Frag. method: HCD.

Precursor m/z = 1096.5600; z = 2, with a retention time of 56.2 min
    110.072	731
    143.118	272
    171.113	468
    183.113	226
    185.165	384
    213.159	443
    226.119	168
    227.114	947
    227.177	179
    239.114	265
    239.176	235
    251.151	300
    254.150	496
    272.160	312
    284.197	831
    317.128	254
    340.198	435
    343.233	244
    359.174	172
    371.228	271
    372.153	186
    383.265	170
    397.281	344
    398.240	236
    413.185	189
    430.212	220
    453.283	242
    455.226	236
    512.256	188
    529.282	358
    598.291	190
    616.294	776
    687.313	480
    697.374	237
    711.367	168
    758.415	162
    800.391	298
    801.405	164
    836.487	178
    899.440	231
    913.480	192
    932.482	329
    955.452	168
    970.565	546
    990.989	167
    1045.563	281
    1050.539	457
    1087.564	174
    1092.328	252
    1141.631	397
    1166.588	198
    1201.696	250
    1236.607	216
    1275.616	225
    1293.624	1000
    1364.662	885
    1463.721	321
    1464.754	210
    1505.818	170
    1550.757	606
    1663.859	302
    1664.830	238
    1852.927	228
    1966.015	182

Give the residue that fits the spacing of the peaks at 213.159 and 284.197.
For a gap of 71.038, the match is alanine (A), with residue mass 71.037.

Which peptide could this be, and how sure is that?
LVANMLSVAGADHIITMDLHA [99%]

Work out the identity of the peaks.
m/z 110.072: imm(H)
m/z 143.118: int. VA-CO
m/z 171.113: int. VA
m/z 185.165: a2
m/z 213.159: b2
m/z 227.114: y2
m/z 227.177: int. II
m/z 251.151: int. HI
m/z 284.197: b3
m/z 317.128: int. ANM
m/z 340.198: y3
m/z 359.174: int. NML
m/z 371.228: int. LSVA
m/z 398.240: b4
m/z 430.212: int. ANML
m/z 455.226: y4
m/z 512.256: b5-NH3
m/z 529.282: b5
m/z 687.313: y6
m/z 800.391: y7
m/z 913.480: y8
m/z 1050.539: y9
m/z 1087.564: precursor-H2O²⁺
m/z 1236.607: y11
m/z 1275.616: y12-H2O
m/z 1293.624: y12
m/z 1364.662: y13
m/z 1463.721: y14
m/z 1505.818: b15
m/z 1550.757: y15
m/z 1663.859: y16
m/z 1852.927: b18
m/z 1966.015: b19

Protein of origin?
Ribose-phosphate pyrophosphokinase 1 (PRPS1, P60891), residues 111 to 131; number of other genes with the same peptide: 1.

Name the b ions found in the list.
b2, b3, b4, b5, b15, b18 and b19.